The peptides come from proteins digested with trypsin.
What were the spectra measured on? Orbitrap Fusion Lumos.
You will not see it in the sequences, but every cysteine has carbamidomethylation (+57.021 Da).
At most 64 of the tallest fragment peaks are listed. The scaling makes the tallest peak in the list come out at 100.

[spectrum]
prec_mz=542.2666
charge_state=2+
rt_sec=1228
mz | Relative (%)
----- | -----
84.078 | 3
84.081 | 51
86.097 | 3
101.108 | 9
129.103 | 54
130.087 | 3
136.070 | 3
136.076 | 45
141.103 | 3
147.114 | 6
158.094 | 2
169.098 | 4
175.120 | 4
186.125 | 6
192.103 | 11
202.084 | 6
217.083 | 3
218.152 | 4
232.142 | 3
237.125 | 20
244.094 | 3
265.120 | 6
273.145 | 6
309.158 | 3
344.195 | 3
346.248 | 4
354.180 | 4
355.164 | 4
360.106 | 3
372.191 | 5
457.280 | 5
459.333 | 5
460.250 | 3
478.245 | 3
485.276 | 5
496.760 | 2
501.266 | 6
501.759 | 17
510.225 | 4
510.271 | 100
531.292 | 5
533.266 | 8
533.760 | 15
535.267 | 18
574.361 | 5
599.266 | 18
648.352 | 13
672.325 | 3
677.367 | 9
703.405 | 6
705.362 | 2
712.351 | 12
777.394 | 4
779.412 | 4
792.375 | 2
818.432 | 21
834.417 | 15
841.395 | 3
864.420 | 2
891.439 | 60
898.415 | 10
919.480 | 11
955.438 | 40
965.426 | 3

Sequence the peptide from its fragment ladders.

Taking the precursor at m/z 542.2666 with its charge of 2+, we get a neutral mass of 1082.519 Da.

y ions in order from the C-terminus, measured from water plus a proton (19.018):
y1 175.120: +156.102 = R
y2 232.142: +57.022 = G
y? 599.266: +367.124 = a stretch of undetermined residues
y? 712.351: +113.085 = L/I
y? 841.395: +129.044 = E
y? 898.415: +57.020 = G
y? 955.438: +57.023 = G
Remaining mass between the last y ion and MH+: 128.09 = K

b ladder from the N-terminus, baseline proton = 1.007:
b2 186.125: +185.118 = a mass that would fit G + K
b? 372.191: +186.066 = a mass that would fit W, or A + D, or E + G
b? 485.276: +113.085 = L/I
b? 705.362: +220.086 = a mass that would fit G + Y
From the last b ion up to MH+ less water: 360.15 = a stretch of undetermined residues

From b 705.362, y 232.142 and the neutral mass: 147.03 = M(+15.99)

Combined: KGGEL{220.086}M[Oxidation]GR. These steps give only the mass of each gap. L is written for L/I.

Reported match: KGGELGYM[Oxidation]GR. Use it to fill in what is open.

GY weighs 220.085, for the gap of 220.086.
Its calculated mass is 1082.518 Da, and the precursor gives 1082.519.

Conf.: secure, 99%
Annotation: 84.081 = imm. K-NH3, 86.097 = imm. L/I, 101.108 = a1, 136.076 = imm. Y, 158.094 = y1-NH3, 169.098 = b2-NH3, 175.120 = y1, 186.125 = b2, 232.142 = y2, 244.094 = int GGE, 344.195 = a4, 354.180 = b4-H2O, 355.164 = b4-NH3, 372.191 = b4, 457.280 = a5, 478.245 = y4-CH4SO, 485.276 = b5, 510.271 = precursor-CH4SO++, 533.266 = precursor-H2O++, 533.760 = precursor-NH3++, 535.267 = y5-CH4SO, 599.266 = y5, 648.352 = y6-CH4SO, 677.367 = a7, 705.362 = b7, 712.351 = y6, 777.394 = y7-CH4SO, 834.417 = y8-CH4SO, 841.395 = y7, 891.439 = y9-CH4SO, 898.415 = y8, 955.438 = y9
Probably mixed in: YTDEDLKAK (2+, m/z 541.77): 147.114 = y1, 218.152 = y2, 265.120 = b2, 346.248 = y3, 459.333 = y4, 574.361 = y5, 703.405 = y6, 818.432 = y7, 919.480 = y8